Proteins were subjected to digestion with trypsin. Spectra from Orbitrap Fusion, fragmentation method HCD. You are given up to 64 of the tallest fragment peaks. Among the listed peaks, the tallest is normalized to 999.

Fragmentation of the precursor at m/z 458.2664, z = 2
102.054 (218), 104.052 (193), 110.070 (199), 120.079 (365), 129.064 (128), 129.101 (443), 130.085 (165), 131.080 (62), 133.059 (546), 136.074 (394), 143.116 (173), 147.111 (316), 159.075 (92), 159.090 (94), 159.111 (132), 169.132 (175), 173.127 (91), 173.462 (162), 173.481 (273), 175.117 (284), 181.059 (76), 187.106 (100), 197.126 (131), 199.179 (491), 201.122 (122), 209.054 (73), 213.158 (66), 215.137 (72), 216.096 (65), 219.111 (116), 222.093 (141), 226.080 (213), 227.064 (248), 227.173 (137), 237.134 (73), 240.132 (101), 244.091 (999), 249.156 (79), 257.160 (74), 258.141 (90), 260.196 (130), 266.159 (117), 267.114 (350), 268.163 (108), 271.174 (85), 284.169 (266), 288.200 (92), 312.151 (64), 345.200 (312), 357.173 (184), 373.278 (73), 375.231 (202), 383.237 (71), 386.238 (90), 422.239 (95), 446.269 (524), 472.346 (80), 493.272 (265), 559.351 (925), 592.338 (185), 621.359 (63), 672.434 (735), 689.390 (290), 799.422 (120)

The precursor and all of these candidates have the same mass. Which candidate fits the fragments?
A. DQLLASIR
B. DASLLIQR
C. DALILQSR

A. Matched b and y ion counts: 8 for A, 1 for B and 1 for C.

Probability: 0.99
Assignments: 175.117: y1 | 216.096: a2 | 226.080: b2-18 | 227.064: b2-17 | 244.091: b2 | 271.174: y2-17 | 288.200: y2 | 357.173: b3 | 375.231: y3 | 446.269: y4 | 559.351: y5 | 672.434: y6